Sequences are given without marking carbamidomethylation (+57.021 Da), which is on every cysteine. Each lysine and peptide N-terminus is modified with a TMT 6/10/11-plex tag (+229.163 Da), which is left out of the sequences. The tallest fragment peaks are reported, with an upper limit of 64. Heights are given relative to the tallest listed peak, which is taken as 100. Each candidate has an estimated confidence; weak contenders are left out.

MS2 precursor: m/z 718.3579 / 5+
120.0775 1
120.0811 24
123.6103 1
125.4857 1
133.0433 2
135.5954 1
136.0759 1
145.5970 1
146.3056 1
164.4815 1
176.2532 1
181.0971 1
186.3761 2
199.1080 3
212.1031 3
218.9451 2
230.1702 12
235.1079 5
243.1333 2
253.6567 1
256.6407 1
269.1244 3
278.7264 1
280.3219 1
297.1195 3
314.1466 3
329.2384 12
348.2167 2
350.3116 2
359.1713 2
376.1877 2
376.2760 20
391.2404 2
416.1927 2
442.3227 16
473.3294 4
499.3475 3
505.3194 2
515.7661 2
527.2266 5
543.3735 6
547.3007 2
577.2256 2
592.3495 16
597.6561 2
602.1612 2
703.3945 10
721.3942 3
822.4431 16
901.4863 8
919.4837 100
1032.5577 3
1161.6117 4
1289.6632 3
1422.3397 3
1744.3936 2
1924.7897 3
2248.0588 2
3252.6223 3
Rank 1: VLTCTDLEQGPNFFLDFENAQPTESEK
Assignment confidence: 0.99
PTMs: only the fixed ones
Molecular formula: C153[13C]8H245N35[15N]2O53S
Calculated monoisotopic mass: 3586.7543 Da
Backbone bonds with an ion: 13 of 26
From protein: CYFIP-related Rac1 interactor B (CYRIB, Q9NUQ9)
Species: Homo sapiens
Order not shown by the fragments: T5-D6, G10-P22
Peak annotations: imm(F) 120.0811; imm(C(cam)) 133.0433; int. PT-H2O 181.0971; int. PT 199.1080; int. PN 212.1031; whole tag 230.1702; int. LE 243.1333; int. GPN 269.1244; int. NAQ 314.1466; b_1 329.2384; int. PNF 359.1713; int. FLD 376.1877; y_1 376.2760; int. GPNF 416.1927; b_2 442.3227; y_2 505.3194; y_7-NH3++ 515.7661; b_3 543.3735; y_3 592.3495; b_4 703.3945; y_4 721.3942; y_5 822.4431; y_6-H2O 901.4863; b_6 919.4837; b_7 1032.5577; b_8 1161.6117; b_9 1289.6632

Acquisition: Species: Homo sapiens. Conditions of this sample: strain: hiPSC-derived retinal pigment epithelium (from IMR-90 fibroblast iPSCs); material: cells. The digestion used trypsin. The experiment used Q Exactive as its mass spectrometer. Note that fragments of known charge are reported as if singly charged.